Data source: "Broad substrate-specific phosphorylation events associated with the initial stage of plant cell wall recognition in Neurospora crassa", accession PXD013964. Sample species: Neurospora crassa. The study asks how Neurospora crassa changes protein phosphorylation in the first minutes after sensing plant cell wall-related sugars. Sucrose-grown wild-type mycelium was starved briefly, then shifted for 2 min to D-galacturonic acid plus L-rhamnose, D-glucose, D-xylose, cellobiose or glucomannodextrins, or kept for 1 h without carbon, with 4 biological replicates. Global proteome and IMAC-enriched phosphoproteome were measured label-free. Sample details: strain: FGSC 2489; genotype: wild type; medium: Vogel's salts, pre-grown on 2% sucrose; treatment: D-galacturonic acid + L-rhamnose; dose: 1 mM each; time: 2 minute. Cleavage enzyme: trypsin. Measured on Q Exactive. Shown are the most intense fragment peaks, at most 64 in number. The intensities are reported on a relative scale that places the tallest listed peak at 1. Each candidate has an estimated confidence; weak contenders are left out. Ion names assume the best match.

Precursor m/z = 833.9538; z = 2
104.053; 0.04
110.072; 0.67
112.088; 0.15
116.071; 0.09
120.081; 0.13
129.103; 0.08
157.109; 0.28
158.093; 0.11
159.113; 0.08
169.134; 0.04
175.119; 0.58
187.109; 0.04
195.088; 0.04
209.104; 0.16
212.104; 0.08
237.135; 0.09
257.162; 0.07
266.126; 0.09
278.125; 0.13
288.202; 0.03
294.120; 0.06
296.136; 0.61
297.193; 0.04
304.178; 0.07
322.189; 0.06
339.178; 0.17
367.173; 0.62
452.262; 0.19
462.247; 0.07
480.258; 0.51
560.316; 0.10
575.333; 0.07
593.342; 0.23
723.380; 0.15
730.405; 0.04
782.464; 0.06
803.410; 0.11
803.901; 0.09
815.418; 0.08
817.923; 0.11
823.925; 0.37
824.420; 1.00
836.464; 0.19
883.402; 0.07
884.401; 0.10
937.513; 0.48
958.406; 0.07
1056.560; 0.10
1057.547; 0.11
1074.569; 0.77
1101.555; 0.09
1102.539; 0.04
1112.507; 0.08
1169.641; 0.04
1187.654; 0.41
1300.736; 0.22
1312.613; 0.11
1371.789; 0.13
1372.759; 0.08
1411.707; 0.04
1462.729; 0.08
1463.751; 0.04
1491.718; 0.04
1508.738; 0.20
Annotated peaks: 175.119 y1 +R | 288.202 y2 +L | 560.316 y5 +GQS | 723.380 y6 +Y | 836.464 y7 +L | 937.513 y8 +T | 1074.569 y9 +H | 1187.654 y10 +L | 1300.736 y11 +L | 1371.789 y12 +A | 296.136 b3 +TGH | 367.173 b4 +A | 480.258 b5 +L | 593.342 b6 +L | 730.405 b7 +H | 157.109 y1-H2O | 158.093 y1-NH3 | 1056.560 y9-H2O | 1057.547 y9-NH3 | 1169.641 y10-H2O | 278.125 b3-H2O | 462.247 b5-H2O | 575.333 b6-H2O | 339.178 a4 | 452.262 a5 | 195.088 GH internal | 209.104 HA internal | 266.126 GHA internal | 322.189 HAL internal | 110.072 imm(H) | 112.088 imm(R-NH3)
Candidate: TGHALLHTLYGQSLR - very strong
Chemical formula: C74H119N23O21
Error: -1.2 ppm
Matched intensity: 67%
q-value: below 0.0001
Organism: Neurospora crassa
Measured neutral mass: 1665.893 Da